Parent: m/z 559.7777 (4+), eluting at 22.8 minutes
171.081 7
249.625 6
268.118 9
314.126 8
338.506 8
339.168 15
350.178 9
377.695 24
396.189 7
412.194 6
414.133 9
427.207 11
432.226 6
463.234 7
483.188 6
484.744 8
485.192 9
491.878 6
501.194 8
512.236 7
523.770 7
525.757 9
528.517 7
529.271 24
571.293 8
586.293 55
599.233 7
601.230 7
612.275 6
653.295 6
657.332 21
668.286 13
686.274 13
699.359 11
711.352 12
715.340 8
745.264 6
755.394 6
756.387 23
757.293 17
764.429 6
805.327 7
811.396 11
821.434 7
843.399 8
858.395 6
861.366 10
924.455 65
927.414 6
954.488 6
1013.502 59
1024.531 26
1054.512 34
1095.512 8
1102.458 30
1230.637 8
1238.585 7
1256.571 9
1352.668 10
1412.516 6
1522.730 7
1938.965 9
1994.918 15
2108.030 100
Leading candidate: GAP[Oxidation]GFRGPAGPNGAP[Oxidation]GEKGPAGER
Probability: 35%
Measured neutral mass: 2235.082 Da
Peaks accounted for: {"y10+++": 338.506, "y4+": 432.226, "y5+": 529.271, "y12++": 571.293, "y6+": 586.293, "b8+": 756.387, "y10+": 1013.502, "y22++": 1054.512, "b12+": 1095.512, "y13-NH3+": 1238.585, "y14+": 1352.668, "b17+": 1522.730, "y22+": 2108.030}

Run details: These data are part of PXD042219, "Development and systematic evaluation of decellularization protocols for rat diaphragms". Derived from Rattus norvegicus. Protein cleavage by trypsin. Recorded on impact II.